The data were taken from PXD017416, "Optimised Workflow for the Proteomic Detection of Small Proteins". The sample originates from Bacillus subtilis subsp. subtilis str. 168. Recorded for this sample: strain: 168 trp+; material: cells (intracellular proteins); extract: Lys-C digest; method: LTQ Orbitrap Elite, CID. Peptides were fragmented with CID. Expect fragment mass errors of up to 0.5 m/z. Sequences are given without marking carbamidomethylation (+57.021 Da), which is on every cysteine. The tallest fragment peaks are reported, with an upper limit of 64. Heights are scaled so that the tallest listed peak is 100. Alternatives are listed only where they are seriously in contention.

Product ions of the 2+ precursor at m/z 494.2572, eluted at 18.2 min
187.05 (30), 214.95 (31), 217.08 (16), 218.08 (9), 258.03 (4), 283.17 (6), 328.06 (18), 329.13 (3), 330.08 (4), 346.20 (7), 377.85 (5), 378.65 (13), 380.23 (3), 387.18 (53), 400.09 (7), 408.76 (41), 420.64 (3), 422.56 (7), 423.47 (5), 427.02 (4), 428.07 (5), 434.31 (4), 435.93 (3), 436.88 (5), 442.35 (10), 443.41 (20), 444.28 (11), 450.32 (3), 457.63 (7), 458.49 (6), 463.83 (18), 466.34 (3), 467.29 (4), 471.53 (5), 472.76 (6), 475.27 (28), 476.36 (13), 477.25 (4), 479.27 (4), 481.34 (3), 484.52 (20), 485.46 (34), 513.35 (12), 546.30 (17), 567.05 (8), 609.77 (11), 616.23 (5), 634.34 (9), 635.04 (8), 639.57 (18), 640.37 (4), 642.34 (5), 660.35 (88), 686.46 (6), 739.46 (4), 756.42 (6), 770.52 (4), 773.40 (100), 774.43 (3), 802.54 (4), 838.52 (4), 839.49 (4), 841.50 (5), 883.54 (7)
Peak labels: 187.05 a2; 214.95 b2; 328.06 b3; 346.20 y3; 387.18 y7 2+; 442.35 b4; 475.27 y4; 485.46 p-H2O 2+; 513.35 b5; 546.30 y5; 660.35 y6; 756.42 y7-NH3; 770.52 b7; 773.40 y7; 774.43 y7 isotope; 841.50 b8
Peptide candidates: {"DVINAEQAK": "almost certain"}
Elemental formula: C41H70N12O16; Mass error: -3.5 ppm; Bond coverage: 7 of 8; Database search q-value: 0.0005; Order taken from the database: D1-V2